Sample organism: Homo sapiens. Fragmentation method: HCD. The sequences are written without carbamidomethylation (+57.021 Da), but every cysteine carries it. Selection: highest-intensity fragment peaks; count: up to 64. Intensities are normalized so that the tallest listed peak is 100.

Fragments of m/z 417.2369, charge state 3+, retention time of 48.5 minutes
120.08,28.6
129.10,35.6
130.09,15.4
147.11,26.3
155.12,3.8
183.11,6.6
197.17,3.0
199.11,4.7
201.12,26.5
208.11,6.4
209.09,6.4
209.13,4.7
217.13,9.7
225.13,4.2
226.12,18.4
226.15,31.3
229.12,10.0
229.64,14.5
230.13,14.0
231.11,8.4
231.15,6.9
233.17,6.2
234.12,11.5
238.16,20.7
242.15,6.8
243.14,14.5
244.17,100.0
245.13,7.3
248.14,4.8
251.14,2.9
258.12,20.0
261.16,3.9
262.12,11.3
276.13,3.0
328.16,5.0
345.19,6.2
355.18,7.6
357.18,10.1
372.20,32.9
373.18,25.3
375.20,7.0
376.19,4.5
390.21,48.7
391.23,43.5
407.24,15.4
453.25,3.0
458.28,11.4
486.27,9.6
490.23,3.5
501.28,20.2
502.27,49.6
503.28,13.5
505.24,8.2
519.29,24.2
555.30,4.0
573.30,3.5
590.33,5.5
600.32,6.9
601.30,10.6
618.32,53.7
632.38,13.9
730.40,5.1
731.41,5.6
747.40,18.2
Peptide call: KNFIDIQFPK, near certain, 99%
Modified residues: none | Taxon: Homo sapiens | Neutral mass: 1248.689 Da | Order not shown by the fragments: K1-N2
Assignments:
* 120.08 = F immonium
* 129.10 = y1-H2O
* 130.09 = y1-NH3
* 147.11 = y1
* 201.12 = int(ID-CO)
* 217.13 = int(FP-CO)
* 225.13 = b2-H2O
* 226.12 = b2-NH3
* 226.15 = y2-H2O
* 229.12 = int(ID)
* 233.17 = int(FI-CO)
* 234.12 = int(NF-CO)
* 242.15 = int(IQ)
* 243.14 = b2
* 244.17 = y2
* 245.13 = int(FP)
* 248.14 = int(QF-CO)
* 261.16 = int(FI)
* 262.12 = int(NF)
* 276.13 = int(QF)
* 357.18 = int(DIQ)
* 372.20 = b3-H2O
* 373.18 = b3-NH3
* 375.20 = int(NFI)
* 376.19 = int(FID)
* 390.21 = b3
* 391.23 = y3
* 486.27 = b4-NH3
* 490.23 = int(NFID)
* 501.28 = y4-H2O
* 502.27 = y4-NH3
* 519.29 = y4
* 590.33 = a5
* 600.32 = b5-H2O
* 601.30 = b5-NH3
* 618.32 = b5
* 632.38 = y5
* 731.41 = b6
* 747.40 = y6